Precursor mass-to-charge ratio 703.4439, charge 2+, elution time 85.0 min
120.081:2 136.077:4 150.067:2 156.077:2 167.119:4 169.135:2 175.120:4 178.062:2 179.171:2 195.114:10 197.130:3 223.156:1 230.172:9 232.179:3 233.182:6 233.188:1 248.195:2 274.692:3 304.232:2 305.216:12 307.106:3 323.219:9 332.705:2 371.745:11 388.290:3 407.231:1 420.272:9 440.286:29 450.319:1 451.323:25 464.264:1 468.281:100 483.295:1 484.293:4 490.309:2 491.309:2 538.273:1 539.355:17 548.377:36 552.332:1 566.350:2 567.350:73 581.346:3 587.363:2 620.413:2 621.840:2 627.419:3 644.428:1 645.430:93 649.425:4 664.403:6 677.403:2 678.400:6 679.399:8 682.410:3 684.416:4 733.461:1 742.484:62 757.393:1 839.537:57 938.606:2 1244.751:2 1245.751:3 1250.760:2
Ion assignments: 468.281 [b1+] | 645.430 [y3+] | 567.350 [b2+] | 742.484 [y4+] | 839.537 [y5+] | 548.377 [y2+] | 440.286 [a1+] | 451.323 [y1+] | 539.355 [a2+] | 305.216 [intact tag] | 371.745 [y4++] | 195.114 [internal PP] | 420.272 [y5++] | 664.403 [b3+] | 167.119 [internal PP-CO] | 136.077 [Y immonium] | 627.419 [y3-H2O+] | 197.130 [internal VP] | 169.135 [internal VP-CO] | 938.606 [y6+]
Shortlist:
* (+304.21)-YVPPPPK(+304.21): high
Molecular formula: C56[13C]14H110N10[15N]4O15 | Error: +7.6 ppm | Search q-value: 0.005 | Protein's organism: Mus musculus | Neutral mass: 1404.873 Da

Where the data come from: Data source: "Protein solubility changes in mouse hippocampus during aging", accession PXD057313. The specimen is from Mus musculus. Experimental condition: run type: fraction series; material: hippocampus; fraction: 9. Protease: trypsin. The measurements used Orbitrap Exploris 480 as the mass spectrometer and HCD for fragmentation.